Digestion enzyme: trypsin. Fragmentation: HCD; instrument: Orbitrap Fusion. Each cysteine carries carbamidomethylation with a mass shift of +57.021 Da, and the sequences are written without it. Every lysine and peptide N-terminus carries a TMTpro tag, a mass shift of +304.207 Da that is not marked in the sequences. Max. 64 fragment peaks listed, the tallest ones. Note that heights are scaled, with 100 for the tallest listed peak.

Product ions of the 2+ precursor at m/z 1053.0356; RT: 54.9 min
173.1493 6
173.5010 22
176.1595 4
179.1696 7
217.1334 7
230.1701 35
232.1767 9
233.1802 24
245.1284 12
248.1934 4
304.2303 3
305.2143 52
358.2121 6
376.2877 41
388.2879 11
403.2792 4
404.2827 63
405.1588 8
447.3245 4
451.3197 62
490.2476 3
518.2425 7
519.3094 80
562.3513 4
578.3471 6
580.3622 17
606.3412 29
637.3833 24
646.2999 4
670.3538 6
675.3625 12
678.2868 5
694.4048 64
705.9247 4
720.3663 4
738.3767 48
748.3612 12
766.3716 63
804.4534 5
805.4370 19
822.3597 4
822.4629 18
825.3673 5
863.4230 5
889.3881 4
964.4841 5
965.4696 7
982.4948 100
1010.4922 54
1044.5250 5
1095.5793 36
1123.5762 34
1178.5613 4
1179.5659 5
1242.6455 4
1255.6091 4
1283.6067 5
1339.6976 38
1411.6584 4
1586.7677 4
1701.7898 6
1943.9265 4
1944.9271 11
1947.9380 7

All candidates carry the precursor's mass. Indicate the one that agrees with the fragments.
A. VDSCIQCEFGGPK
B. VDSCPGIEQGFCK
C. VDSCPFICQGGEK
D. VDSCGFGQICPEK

Option C, VDSCPFICQGGEK. Tally of matched b and y ions: 9 for A, 11 for B, 21 for C and 10 for D.

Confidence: confident, 99%
Ions assigned:
217.13	int PF-CO
245.13	int PF
305.21	cleaved tag
358.21	int PFI
376.29	a1
404.28	b1
405.16	int CPF
451.32	y1
518.24	int CPFI
519.31	b2
562.35	y2-H2O
578.35	a3
580.36	y2
606.34	b3
637.38	y3
646.30	int PFICQ
670.35	y9^2+
694.40	y4
738.38	a4
748.36	b4-H2O
766.37	b4
804.45	y5-H2O
805.44	y5-NH3
822.46	y5
863.42	b5
964.48	y6-H2O
965.47	y6-NH3
982.49	y6
1010.49	b6
1044.53	precursor-NH3^2+
1095.58	y7
1123.58	b7
1242.65	y8
1255.61	a8
1283.61	b8
1339.70	y9
1411.66	b9
1586.77	y11
1701.79	y12